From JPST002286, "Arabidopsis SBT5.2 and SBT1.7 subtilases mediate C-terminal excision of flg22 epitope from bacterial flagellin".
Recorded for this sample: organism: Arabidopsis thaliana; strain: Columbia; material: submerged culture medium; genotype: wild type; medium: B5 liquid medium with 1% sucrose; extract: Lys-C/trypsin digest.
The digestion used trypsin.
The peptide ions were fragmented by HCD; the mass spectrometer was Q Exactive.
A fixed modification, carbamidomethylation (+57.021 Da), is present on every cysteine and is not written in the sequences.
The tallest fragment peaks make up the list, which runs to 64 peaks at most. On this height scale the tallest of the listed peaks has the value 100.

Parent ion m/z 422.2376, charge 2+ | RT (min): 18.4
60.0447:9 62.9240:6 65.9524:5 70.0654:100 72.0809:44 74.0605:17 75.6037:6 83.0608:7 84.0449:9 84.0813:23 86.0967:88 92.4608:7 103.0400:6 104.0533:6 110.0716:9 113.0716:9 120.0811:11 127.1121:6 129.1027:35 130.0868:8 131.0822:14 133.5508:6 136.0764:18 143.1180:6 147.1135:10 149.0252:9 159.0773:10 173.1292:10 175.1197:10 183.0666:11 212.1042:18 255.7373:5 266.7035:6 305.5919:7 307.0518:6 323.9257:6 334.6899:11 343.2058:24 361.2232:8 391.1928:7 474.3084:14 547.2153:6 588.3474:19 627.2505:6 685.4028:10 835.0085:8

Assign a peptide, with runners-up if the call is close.
ASPNLSVR - 0.99

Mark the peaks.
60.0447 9 immonium S
62.9240 6 ?
65.9524 5 ?
70.0654 100 immonium P
72.0809 44 immonium V
74.0605 17 ?
75.6037 6 ?
83.0608 7 ?
84.0449 9 ?
84.0813 23 ?
86.0967 88 immonium L/I
92.4608 7 ?
103.0400 6 ?
104.0533 6 ?
110.0716 9 ?
113.0716 9 ?
120.0811 11 ?
127.1121 6 ?
129.1027 35 ?
130.0868 8 ?
131.0822 14 a(2)
133.5508 6 ?
136.0764 18 ?
143.1180 6 ?
147.1135 10 ?
149.0252 9 ?
159.0773 10 b(2)
173.1292 10 ?
175.1197 10 y(1)
183.0666 11 ?
212.1042 18 int. PN
255.7373 5 ?
266.7035 6 ?
305.5919 7 ?
307.0518 6 ?
323.9257 6 ?
334.6899 11 y(6)-NH3^2
343.2058 24 y(6)^2
361.2232 8 y(3)
391.1928 7 ?
474.3084 14 y(4)
547.2153 6 ?
588.3474 19 y(5)
627.2505 6 ?
685.4028 10 y(6)
835.0085 8 ?